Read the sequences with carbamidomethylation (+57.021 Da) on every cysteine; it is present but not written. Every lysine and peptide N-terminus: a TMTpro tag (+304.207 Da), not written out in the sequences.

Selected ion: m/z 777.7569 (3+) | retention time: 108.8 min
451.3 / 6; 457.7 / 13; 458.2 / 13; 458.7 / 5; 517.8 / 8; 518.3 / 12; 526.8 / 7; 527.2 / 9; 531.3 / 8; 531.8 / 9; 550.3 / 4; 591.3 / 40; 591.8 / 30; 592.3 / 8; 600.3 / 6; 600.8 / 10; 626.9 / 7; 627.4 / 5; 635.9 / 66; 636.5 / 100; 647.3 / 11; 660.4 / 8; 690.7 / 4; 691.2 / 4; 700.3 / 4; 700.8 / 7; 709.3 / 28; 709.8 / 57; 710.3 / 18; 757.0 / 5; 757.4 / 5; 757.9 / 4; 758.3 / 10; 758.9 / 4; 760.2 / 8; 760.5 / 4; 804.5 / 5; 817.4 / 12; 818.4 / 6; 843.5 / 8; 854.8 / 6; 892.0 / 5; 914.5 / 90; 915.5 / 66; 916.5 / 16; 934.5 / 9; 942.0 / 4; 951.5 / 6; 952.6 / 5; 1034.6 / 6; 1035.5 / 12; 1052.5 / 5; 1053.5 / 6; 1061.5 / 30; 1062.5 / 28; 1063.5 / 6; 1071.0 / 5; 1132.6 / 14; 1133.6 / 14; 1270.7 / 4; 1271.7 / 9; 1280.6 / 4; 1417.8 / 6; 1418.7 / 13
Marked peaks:
* 518.3 = y(4)
* 647.3 = y(5)
* 760.5 = y(6)
* 817.4 = y(7)
* 914.5 = y(8)
* 457.7 = y(8)^2
* 1061.5 = y(9)
* 1132.6 = y(10)
* 660.4 = b(3)
* 804.5 = b(5)
* 951.5 = b(6)
* 1052.5 = b(7)
* 1270.7 = b(9)
* 635.9 = b(9)^2
* 1417.8 = b(10)
* 709.8 = b(10)^2
* 758.3 = b(11)^2
* 892.0 = y(16)-H2O^2
* 934.5 = b(6)-NH3
* 1034.6 = b(7)-H2O
* 1035.5 = b(7)-NH3
* 626.9 = b(9)-H2O^2
* 700.3 = b(10)-H2O^2
* 531.3 = b(2) or y(9)^2
* 818.4 = y(7)+i
* 915.5 = y(8)+i
Possible identities:
1) LLESGFTFAFPGIEETLR | near certain
Molecular formula: C103[13C]7H168N22[15N]2O31 | Calculated monoisotopic mass: 2330.2483 Da | Intensity explained: 50% | Backbone bonds with an ion: 11 of 17 | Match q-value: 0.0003 | Source protein: Cell division inhibitor (KY5_2177, A0A291Q6S4) | Position in protein: 282-299 | Protein's organism: Streptomyces formicae | Order not shown by the fragments: L1-E3, S4-G5, E15-R18

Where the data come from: Organism of origin: Streptomyces formicae. Recorded for this sample: material: whole-cell biomass; medium: SFM agar; time: 5 days growth. Peptides were produced with trypsin as the protease. Fragmentation: CID; instrument: Orbitrap Eclipse. Fragment masses are of low resolution, good to about 0.5 m/z.